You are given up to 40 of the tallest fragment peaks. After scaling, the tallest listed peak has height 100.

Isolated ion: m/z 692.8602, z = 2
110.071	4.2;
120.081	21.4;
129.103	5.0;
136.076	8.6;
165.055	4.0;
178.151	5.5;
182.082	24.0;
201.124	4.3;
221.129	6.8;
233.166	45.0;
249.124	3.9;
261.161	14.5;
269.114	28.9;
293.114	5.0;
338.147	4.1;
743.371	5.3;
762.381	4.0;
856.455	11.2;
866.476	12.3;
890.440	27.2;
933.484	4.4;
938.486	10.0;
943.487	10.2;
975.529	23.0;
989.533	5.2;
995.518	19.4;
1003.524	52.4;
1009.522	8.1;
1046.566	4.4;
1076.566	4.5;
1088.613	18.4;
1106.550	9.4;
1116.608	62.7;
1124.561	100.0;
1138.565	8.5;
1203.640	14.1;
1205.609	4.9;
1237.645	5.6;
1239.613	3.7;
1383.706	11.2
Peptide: FIEESRQLLSY
How sure: 99%
PTMs: none; Elemental formula: C63H97N15O20; Precursor error: +1.7 ppm; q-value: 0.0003; Protein match: Protein Smaug homolog 2 (SAMD4B, Q5PRF9); Order taken from the database: S5-R6
Peak assignments: y9 at 1124.56, b9 at 1116.61, b8 at 1003.52, a2 at 233.17, y2 at 269.11, b7 at 890.44, y1 at 182.08, a8 at 975.53, immonium F at 120.08, y8 at 995.52, a9 at 1088.61, b2 at 261.16, b10 at 1203.64, y7 at 866.48, y9-H2O at 1106.55, immonium Y at 136.08, y10 at 1237.65, int LS at 201.12, b6 at 762.38
Probably co-isolated: FTEAGLKELSEY, 2+, precursor 693.84. Ions: b2 at 249.12, y8 at 938.49, b9 at 989.53, y9 at 1009.52, b10 at 1076.57, y10 at 1138.57, b11 at 1205.61, y11 at 1239.61

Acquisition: The origin of the sample is Homo sapiens. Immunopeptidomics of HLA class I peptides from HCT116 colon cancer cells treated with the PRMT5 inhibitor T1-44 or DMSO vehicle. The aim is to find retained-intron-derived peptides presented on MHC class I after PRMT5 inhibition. The sample: strain: HCT116; material: colon cancer cells. The peptides were measured without protease digestion. Acquisition was done on Orbitrap Fusion Lumos.